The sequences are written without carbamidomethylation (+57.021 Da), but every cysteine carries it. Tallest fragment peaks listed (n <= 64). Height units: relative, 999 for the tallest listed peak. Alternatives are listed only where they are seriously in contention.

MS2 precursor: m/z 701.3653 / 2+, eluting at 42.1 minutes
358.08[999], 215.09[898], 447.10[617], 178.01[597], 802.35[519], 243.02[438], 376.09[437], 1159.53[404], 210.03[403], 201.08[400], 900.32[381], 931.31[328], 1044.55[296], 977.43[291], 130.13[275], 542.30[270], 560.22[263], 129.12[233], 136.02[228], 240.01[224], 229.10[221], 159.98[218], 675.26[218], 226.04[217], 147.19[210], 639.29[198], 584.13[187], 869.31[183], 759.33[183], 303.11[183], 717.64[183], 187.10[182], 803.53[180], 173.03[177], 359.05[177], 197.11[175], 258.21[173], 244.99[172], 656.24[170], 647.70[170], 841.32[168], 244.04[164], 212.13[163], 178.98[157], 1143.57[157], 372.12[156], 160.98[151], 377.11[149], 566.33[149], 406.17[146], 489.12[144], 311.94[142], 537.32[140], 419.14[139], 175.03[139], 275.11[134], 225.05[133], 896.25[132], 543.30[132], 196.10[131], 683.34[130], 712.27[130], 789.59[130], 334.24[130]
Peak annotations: 275.11 (y2 +QK), 376.09 (y3 +T), 447.10 (y4 +A), 560.22 (y5 +L), 802.35 (y7 +NQ), 931.31 (y8 +E), 1044.55 (y9 +L), 1159.53 (y10 +D), 243.02 (b2 +LE), 358.08 (b3 +D), 225.05 (b2-H2O), 215.09 (a2), 377.11 (y3 isotope), 803.53 (y7 isotope)
Proposed sequence: LEDLENQLATQK (0.99)
Chemical formula: C59H100N16O23
Mass error: +0.9 ppm
Matched intensity: 37%
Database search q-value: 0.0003

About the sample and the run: Digest: trypsin. Fragmentation mode: HCD. Fragment masses are of low resolution, good to about 0.5 m/z.